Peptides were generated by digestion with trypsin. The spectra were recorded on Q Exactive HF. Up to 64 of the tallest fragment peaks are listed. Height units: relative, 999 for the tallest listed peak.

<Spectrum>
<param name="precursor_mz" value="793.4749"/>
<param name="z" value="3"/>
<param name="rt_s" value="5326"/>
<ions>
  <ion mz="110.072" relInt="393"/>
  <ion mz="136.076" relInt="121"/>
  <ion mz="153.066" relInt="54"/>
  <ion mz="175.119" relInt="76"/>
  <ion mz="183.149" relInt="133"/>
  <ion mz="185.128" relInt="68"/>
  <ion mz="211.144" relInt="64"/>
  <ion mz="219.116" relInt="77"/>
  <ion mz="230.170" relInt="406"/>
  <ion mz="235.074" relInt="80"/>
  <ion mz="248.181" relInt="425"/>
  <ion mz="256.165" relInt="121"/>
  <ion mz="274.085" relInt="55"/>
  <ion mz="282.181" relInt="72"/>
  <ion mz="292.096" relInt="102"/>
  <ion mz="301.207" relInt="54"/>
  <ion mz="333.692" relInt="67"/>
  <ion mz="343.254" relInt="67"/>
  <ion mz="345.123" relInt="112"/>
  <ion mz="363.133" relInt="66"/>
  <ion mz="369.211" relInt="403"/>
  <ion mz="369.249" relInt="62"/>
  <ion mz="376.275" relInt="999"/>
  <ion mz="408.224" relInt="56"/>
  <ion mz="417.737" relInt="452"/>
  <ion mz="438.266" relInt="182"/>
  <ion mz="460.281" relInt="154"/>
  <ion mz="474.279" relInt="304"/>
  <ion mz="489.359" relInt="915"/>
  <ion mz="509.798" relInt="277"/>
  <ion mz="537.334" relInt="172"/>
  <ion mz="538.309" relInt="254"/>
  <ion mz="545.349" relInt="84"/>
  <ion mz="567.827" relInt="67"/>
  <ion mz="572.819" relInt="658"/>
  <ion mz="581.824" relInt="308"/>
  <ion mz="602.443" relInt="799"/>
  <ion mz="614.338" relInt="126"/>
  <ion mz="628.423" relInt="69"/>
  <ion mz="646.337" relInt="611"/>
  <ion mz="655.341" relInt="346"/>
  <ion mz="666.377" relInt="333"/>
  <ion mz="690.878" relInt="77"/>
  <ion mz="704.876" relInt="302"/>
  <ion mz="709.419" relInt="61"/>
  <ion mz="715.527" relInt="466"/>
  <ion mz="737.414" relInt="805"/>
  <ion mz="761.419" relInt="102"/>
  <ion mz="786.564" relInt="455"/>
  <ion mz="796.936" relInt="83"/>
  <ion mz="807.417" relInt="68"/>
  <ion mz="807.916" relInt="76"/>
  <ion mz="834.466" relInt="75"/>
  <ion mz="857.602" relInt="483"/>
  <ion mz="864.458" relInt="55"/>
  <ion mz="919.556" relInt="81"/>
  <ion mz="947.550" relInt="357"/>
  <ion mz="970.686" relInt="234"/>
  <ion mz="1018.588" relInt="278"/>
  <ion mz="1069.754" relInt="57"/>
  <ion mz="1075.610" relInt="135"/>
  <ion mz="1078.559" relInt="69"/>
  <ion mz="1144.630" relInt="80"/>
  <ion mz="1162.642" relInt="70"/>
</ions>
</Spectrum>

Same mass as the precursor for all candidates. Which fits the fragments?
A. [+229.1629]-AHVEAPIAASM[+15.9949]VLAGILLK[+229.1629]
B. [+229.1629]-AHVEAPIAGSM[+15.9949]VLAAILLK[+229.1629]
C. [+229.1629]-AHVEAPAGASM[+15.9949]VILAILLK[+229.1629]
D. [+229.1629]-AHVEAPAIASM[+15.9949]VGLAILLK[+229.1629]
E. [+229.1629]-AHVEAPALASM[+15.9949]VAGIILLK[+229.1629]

Option B, [+229.1629]-AHVEAPIAGSM[+15.9949]VLAAILLK[+229.1629]. How many b and y ions match? 17 for A, 29 for B, 15 for C, 17 for D and 15 for E.

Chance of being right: 0.99
Peak labels: 110.07 [immonium H] | 183.15 [internal-PI-28] | 185.13 [internal-IA] | 211.14 [internal-PI] | 230.17 [tag ion] | 235.07 [internal-SM[+15.9949]] | 256.17 [internal-LAA] | 274.09 [internal-GSM[+15.9949]-18] | 282.18 [internal-API] | 292.10 [internal-GSM[+15.9949]] | 301.21 [b1] | 333.69 [b4(2+)] | 363.13 [internal-AGSM[+15.9949]] | 369.21 [b5(2+)] | 369.25 [internal-LAAI] | 376.28 [y1] | 417.74 [b6(2+)] | 438.27 [b2] | 474.28 [b7(2+)] | 489.36 [y2] | 509.80 [b8(2+)] | 537.33 [b3] | 538.31 [b9(2+)] | 572.82 [b10-18(2+)] | 581.82 [b10(2+)] | 602.44 [y3] | 646.34 [b11-18(2+)] | 655.34 [b11(2+)] | 666.38 [b4] | 704.88 [b12(2+)] | 709.42 [a5] | 715.53 [y4] | 737.41 [b5] | 761.42 [b13(2+)] | 786.56 [y5] | 796.94 [b14(2+)] | 834.47 [b6] | 857.60 [y6] | 919.56 [a7] | 947.55 [b7] | 970.69 [y7] | 1018.59 [b8] | 1069.75 [y8] | 1075.61 [b9] | 1144.63 [b10-18] | 1162.64 [b10]